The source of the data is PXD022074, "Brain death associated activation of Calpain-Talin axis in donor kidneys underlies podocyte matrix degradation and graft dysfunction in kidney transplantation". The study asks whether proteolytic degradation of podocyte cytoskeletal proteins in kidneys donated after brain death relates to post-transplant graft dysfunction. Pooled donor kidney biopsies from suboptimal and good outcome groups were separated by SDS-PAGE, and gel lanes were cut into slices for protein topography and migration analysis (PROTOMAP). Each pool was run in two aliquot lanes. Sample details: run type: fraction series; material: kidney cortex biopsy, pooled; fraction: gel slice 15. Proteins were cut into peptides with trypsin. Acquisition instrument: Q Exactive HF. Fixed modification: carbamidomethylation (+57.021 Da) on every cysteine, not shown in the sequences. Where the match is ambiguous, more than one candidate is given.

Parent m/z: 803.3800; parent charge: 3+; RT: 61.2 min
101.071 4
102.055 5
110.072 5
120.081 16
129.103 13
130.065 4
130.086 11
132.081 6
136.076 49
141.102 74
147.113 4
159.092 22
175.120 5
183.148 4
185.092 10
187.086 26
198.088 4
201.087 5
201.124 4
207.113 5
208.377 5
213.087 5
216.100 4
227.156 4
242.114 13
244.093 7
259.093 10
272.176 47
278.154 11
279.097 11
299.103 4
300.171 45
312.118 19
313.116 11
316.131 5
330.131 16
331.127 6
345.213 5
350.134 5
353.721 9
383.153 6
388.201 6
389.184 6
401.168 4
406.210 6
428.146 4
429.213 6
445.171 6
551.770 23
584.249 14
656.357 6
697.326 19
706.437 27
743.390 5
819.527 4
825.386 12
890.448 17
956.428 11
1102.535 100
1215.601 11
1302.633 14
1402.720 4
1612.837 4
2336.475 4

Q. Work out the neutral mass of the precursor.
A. 2407.118 Da, where the mass equals 3 times (m/z − 1.00728).

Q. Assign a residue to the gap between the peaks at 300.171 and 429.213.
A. The residue matching the gap of 129.042 is glutamate (E), residue mass 129.043.

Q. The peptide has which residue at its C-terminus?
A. K = lysine.

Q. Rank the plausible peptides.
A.
#1 LWEEAAYDQSLPDFSHIQMK (0.99)

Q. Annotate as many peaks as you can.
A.
- 1102.535: y9
- 136.076: imm. Y
- 272.176: a2
- 300.171: b2
- 551.770: y9 2+
- 159.092: imm. W
- 312.118: int EEA-H2O
- 697.326: int PDFSHI
- 890.448: y7
- 120.081: imm. F
- 330.131: int EEA
- 584.249: int PDFSH
- 1302.633: y11
- 129.103: y1-H2O
- 130.086: y1-NH3
- 1215.601: y10
- 313.116: int DQS-H2O
- 278.154: y2
- 279.097: int YD
- 185.092: int PD-CO
- 259.093: int EE
- 244.093: int DQ
- 445.171: int WEE
- 429.213: b3
- 389.184: y3-NH3
- 388.201: y3-H2O
- 656.357: y5
- 406.210: y3
- 331.127: int DQS
- 350.134: int AYD
- 110.072: imm. H
- 213.087: int PD
- 743.390: y6
- 201.087: int EA
- 316.131: int WE
- 102.055: imm. E
- 198.088: int QS-H2O
- 216.100: int QS
- 147.113: y1
- 401.168: int EEAA
- 101.071: imm. Q
- 201.124: int SL